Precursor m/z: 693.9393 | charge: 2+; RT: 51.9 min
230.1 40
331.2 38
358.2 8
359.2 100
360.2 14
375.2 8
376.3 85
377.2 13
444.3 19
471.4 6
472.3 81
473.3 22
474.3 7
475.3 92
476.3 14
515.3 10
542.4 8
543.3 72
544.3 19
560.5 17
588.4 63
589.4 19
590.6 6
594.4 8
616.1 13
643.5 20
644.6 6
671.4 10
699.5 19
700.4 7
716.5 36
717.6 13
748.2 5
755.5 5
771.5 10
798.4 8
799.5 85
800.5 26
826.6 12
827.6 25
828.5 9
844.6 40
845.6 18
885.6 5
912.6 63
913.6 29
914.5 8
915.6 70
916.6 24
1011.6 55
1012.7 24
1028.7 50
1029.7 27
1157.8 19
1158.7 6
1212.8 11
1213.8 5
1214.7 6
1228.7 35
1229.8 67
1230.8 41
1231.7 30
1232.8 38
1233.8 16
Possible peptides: {"[TMT6plex]-ELAQQIVK[TMT6plex]": 0.99}
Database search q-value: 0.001
From protein: RNA helicase (PECAL_3P18410, A0A8J2SPN6)
Residues: 108-115
Species: Pelagomonas calceolata
Measured neutral mass: 1385.864 Da
Stretches of unproven order: none
Peaks accounted for: 359.2 = b1 | 475.3 = y2 | 376.3 = y1 | 799.5 = b5 | 472.3 = b2 | 543.3 = b3 | 915.6 = y6 | 588.4 = y3 | 912.6 = b6 | 1011.6 = b7 | 1028.7 = y7 | 844.6 = y5 | 331.2 = a1 | 716.5 = y4 | 913.6 = b6 M+1 | 1029.7 = y7 M+1 | 800.5 = b5 M+1 | 827.6 = y5-NH3 | 916.6 = y6 M+1 | 1012.7 = b7 M+1 | 473.3 = b2 M+1 | 699.5 = y4-NH3 | 544.3 = b3 M+1 | 444.3 = a2 | 589.4 = y3 M+1 | 845.6 = y5 M+1 | 360.2 = b1 M+1 | 476.3 = y2 M+1 | 377.2 = y1 M+1 | 717.6 = y4 M+1 | 515.3 = a3 | 771.5 = a5 | 671.4 = b4 | 828.5 = y5-NH3 M+1 | 700.4 = y4-NH3 M+1

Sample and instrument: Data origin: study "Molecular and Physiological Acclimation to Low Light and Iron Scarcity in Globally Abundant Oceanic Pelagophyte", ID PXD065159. The specimen is from Pelagomonas calceolata. The study examines how the marine pelagophyte Pelagomonas calceolata acclimates to combined iron and light limitation. Cultures grown at high or low light and iron replete, deplete, or iron-resupplied were sampled at day and night for TMT-labelled proteomics, pooled into five TMT 10-plex sets with internal reference channels and fractionated by high-pH chromatography. Cell pellets lysed, proteins reduced, alkylated, trypsin digested, C18 desalted, TMT10plex labelled with pooled reference channels, five sets fractionated by high-pH C18 and analysed on an LTQ Orbitrap Velos. Sample conditions: strain: CCMP1756; material: cells; medium: Aquil synthetic seawater; mixed conditions: iron replete, deplete and resupply at high and low light, day and night, plus pooled reference; fraction: 10. Digestion was done with trypsin. Instrument = LTQ Orbitrap Velos; fragmentation = CID. MS2 resolution: low (0.5 m/z tolerance).